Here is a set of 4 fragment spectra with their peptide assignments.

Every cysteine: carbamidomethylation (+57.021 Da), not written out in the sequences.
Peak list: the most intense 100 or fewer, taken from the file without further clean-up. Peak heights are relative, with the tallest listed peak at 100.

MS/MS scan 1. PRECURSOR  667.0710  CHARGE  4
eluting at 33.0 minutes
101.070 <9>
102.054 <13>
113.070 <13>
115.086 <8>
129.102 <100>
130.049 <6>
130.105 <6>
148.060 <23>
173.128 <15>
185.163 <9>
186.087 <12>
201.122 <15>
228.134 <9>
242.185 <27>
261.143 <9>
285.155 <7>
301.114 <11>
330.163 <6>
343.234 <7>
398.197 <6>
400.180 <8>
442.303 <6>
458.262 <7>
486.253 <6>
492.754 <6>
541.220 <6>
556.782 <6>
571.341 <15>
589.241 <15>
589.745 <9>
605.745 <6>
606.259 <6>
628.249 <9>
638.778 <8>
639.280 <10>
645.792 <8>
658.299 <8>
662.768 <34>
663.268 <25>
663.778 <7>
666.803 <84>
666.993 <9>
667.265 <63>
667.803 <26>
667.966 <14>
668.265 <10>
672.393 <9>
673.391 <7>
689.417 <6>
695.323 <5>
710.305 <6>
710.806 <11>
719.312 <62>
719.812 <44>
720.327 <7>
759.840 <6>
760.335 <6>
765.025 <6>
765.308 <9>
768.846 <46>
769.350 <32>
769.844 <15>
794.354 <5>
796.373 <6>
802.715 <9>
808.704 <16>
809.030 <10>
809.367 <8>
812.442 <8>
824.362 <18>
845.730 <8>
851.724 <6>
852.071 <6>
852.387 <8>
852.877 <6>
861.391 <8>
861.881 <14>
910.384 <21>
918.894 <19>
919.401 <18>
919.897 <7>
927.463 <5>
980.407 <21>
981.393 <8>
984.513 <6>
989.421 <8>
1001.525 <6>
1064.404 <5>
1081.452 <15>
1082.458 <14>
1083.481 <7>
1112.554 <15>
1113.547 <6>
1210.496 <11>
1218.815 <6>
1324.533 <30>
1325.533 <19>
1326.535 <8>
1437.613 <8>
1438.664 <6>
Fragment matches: y1 = 148.06, y2 = 261.14, y5 = 628.25, y6 = 765.31, y8 = 980.41, y9 = 1081.45, y9 2+ = 541.22, y10 = 1210.50, y10 2+ = 605.75, y11 = 1324.53, y11 2+ = 662.77, y12 = 1437.61, y12 2+ = 719.31, y13 2+ = 768.85, y15 2+ = 861.39, y16 2+ = 918.89, y21 3+ = 808.70, b2 = 242.19, b3 = 343.23, b4 = 442.30, b5 = 571.34, b6 = 672.39, b9 = 1001.53, y1-H2O = 130.05, y9-NH3 = 1064.40, y12-H2O 2+ = 710.31, y12-NH3 2+ = 710.81, y13-H2O 2+ = 759.84, y13-NH3 2+ = 760.34, y14-NH3 2+ = 824.36, y15-H2O 2+ = 852.39, y15-NH3 2+ = 852.88, y16-NH3 2+ = 910.38, b7-NH3 = 812.44, b8-NH3 = 927.46, b9-NH3 = 984.51, b9-NH3 2+ = 492.75, b10-NH3 = 1112.55, b10-NH3 2+ = 556.78, int TV-CO = 173.13, int GQ = 186.09, int TV = 201.12, int QV = 228.13, int GQV = 285.16, int DGQ = 301.11, int TVE = 330.16, int DGQV = 400.18, int KTVE = 458.26, immonium Q = 101.07, immonium E = 102.05, y11 2+ iso1 = 663.27, b6 iso1 = 673.39, y12 2+ iso1 = 719.81, y13 2+ iso1 = 769.35, y16 2+ iso1 = 919.40, y16 2+ iso2 = 919.90, y9 iso1 = 1082.46, y11 iso1 = 1325.53, y11 iso2 = 1326.54
Rank 1: IKTVETR(cit)DGQVINETSQHHDDLE
Confidence: confident
Precursor neutral mass: 2664.255 Da

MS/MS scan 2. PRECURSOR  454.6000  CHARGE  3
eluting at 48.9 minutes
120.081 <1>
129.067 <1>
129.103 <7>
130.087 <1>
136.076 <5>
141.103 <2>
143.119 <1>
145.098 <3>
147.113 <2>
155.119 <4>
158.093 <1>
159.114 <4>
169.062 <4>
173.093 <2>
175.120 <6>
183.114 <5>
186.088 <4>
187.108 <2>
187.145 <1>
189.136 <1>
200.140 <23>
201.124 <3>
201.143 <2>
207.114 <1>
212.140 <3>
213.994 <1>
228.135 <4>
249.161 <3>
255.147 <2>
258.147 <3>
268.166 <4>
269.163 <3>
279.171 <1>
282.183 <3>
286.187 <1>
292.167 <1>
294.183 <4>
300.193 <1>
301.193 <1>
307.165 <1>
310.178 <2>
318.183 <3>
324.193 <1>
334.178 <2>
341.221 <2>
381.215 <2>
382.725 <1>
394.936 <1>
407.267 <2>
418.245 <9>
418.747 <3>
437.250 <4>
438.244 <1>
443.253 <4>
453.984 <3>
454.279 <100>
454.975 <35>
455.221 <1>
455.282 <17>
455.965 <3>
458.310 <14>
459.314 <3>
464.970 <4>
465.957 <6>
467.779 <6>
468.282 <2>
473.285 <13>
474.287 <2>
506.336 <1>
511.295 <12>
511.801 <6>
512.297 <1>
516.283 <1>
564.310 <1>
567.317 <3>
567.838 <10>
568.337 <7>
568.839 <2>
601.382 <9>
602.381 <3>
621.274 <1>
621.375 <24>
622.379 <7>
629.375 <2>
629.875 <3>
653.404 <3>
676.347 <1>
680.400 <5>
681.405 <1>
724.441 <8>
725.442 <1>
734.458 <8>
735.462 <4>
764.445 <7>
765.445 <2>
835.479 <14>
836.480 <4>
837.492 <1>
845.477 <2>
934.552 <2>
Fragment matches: y5 = 473.29, y6 = 601.38, y6 2+ = 301.19, y7 = 764.45, y7 2+ = 382.73, y8 = 835.48, y8 2+ = 418.25, y9 = 934.55, y9 2+ = 467.78, y10 2+ = 511.30, y11 2+ = 567.84, b2 = 228.14, b3 = 341.22, y2-H2O = 129.07, b3-NH3 = 324.19, a2 = 200.14, p 2+ = 681.41, immonium Y = 136.08, a2 iso1 = 201.14, y8 2+ iso1 = 418.75, y9 2+ iso1 = 468.28, y5 iso1 = 474.29, y10 2+ iso1 = 511.80, y11 2+ iso1 = 568.34, y11 2+ iso2 = 568.84, y6 iso1 = 602.38, y7 iso1 = 765.45, y8 iso1 = 836.48
Rank 1: NLLSVAYKNVIGA
Confidence: probable
Precursor neutral mass: 1360.778 Da

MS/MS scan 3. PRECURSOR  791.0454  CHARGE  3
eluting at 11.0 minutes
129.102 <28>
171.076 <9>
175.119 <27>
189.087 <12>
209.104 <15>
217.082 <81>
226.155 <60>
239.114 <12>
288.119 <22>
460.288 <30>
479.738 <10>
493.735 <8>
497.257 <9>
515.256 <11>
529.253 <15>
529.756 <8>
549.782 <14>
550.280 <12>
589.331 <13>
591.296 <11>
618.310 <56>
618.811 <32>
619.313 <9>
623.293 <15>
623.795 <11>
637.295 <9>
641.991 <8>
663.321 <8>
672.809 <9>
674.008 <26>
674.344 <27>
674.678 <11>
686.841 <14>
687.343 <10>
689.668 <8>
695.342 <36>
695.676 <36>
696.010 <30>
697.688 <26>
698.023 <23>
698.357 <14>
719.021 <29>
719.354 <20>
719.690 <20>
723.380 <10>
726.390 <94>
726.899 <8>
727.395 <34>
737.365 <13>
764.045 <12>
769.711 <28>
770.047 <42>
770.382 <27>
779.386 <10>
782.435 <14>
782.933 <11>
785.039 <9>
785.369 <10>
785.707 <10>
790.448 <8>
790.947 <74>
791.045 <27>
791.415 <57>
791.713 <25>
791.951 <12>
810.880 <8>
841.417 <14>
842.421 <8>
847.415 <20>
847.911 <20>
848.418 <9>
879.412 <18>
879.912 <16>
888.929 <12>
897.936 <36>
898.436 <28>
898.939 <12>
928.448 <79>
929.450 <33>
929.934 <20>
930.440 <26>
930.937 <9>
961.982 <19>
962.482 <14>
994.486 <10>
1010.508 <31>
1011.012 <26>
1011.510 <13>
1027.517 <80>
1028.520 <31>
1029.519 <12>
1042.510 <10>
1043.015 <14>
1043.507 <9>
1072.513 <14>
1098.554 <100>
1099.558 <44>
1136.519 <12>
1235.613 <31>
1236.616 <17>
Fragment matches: y1 = 175.12, y4 = 460.29, y5 = 589.33, y6 = 726.39, y7 = 841.42, y8 = 928.45, y9 = 1027.52, y10 = 1098.55, y10 2+ = 549.78, y11 = 1235.61, y11 2+ = 618.31, y12 2+ = 686.84, y13 2+ = 737.37, y14 2+ = 810.88, y15 2+ = 879.41, y16 2+ = 929.93, y18 2+ = 1042.51, y18 3+ = 695.34, y19 3+ = 719.02, b2 = 217.08, b3 = 288.12, b10 = 1136.52, b11 2+ = 637.30, b12 2+ = 672.81, y15-CH4SO 2+ = 847.42, y16-CH4SO 2+ = 897.94, y18-CH4SO 2+ = 1010.51, b10-CH4SO = 1072.51, a2 = 189.09, p-CH4SO 3+ = 769.71, p-H2O 3+ = 785.04, p 3+ = 791.05, int HA = 209.10, int PK = 226.16, int TH = 239.11, y10 2+ iso1 = 550.28, y11 2+ iso1 = 618.81, y11 2+ iso2 = 619.31, y12 2+ iso1 = 687.34, y18 3+ iso1 = 695.68, y18 3+ iso2 = 696.01, y19 3+ iso1 = 719.35, y19 3+ iso2 = 719.69, y6 iso1 = 727.40, p-CH4SO 3+ iso1 = 770.05, p-CH4SO 3+ iso2 = 770.38, p-H2O 3+ iso1 = 785.37, p-H2O 3+ iso2 = 785.71, y7 iso1 = 842.42, y15-CH4SO 2+ iso1 = 847.91, y15-CH4SO 2+ iso2 = 848.42, y15 2+ iso1 = 879.91, y16-CH4SO 2+ iso1 = 898.44, y16-CH4SO 2+ iso2 = 898.94, y8 iso1 = 929.45, y16 2+ iso1 = 930.44, y16 2+ iso2 = 930.94, y18-CH4SO 2+ iso1 = 1011.01, y18-CH4SO 2+ iso2 = 1011.51, y9 iso1 = 1028.52, y9 iso2 = 1029.52, y18 2+ iso1 = 1043.02, y10 iso1 = 1099.56, y11 iso1 = 1236.62
Rank 1: TDAPKTHM(ox)THHAVSDHEATLR
Confidence: confident
Precursor neutral mass: 2370.114 Da

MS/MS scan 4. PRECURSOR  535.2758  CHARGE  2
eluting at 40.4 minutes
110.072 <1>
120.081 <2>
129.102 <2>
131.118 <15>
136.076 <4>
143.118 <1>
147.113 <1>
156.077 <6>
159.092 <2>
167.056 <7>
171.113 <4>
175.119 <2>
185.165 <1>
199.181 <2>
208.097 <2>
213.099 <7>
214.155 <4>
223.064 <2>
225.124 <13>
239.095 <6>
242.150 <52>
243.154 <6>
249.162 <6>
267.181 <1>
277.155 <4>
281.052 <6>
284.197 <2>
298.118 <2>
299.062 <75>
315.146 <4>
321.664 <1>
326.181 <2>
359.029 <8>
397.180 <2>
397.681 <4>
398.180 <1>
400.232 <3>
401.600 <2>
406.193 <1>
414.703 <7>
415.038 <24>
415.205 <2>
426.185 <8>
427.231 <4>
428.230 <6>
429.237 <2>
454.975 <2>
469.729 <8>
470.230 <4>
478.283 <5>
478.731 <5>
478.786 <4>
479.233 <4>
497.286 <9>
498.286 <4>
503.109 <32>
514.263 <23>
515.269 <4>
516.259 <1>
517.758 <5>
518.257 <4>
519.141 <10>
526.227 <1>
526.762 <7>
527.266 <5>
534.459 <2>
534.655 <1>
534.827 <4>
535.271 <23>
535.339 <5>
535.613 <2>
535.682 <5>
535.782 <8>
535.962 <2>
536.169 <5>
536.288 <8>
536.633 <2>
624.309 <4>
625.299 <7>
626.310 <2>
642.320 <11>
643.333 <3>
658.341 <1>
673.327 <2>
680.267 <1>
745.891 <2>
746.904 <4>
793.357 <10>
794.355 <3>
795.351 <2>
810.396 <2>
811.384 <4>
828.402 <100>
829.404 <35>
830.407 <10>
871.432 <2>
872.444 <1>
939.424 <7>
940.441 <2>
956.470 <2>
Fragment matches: y1 = 156.08, y2 = 213.10, y3 = 326.18, y4 = 427.23, y5 = 514.26, y6 = 642.32, y6 2+ = 321.66, y7 = 828.40, y7 2+ = 414.70, y8 = 956.47, y8 2+ = 478.73, b2 = 242.15, b3 = 428.23, y6-H2O = 624.31, y7-H2O = 810.40, y7-NH3 = 811.38, y7-NH3 2+ = 406.19, y8-NH3 = 939.42, y8-H2O 2+ = 469.73, b2-NH3 = 225.12, a2 = 214.16, a3 = 400.23, p-NH3 2+ = 526.76, int LG-CO = 143.12, int LG = 171.11, int QW = 315.15, immonium H = 110.07, immonium W = 159.09, b2 iso1 = 243.15, y7 2+ iso1 = 415.21, b3 iso1 = 429.24, y8-H2O 2+ iso1 = 470.23, y8 2+ iso1 = 479.23, y5 iso1 = 515.27, p-NH3 2+ iso1 = 527.27, y7 iso1 = 829.40, y7 iso2 = 830.41
Rank 1: LQWQSTLGH
Confidence: confident
Precursor neutral mass: 1068.537 Da

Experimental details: Species: Homo sapiens. The data were collected using HCD fragmentation.